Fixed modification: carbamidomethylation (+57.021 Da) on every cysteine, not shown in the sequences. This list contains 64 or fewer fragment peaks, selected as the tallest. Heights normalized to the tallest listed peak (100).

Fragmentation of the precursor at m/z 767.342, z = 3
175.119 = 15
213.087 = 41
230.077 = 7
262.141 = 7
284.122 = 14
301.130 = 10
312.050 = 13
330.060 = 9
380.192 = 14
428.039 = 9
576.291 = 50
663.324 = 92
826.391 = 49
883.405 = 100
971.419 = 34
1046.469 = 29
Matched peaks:
| m/z | ion |
|---|---|
| 175.119 | y(1) +R |
| 576.291 | y(5) |
| 663.324 | y(6) +S |
| 826.391 | y(7) +Y |
| 883.405 | y(8) +G |
| 1046.469 | y(9) +Y |
| 380.192 | b(3) +LEH |
| 971.419 | b(8) |
| 213.087 | internal DP |
| 230.077 | internal ND |
| 284.122 | internal PDA |
| 301.130 | internal HY |
Matches:
1. LEHYAQNDPDAYGYSGALCR, probability 90%
Molecular formula: C99H142N28O34S
Monoisotopic mass: 2298.9964 Da
Matched intensity: 92%
Bonds covered: 8 of 19
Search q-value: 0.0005

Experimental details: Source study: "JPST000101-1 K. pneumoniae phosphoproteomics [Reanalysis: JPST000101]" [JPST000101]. Biological source: Klebsiella pneumoniae. The sample: extract: phosphopeptide enrichment. For digestion, trypsin was used. Instrument for these spectra: TripleTOF 5600.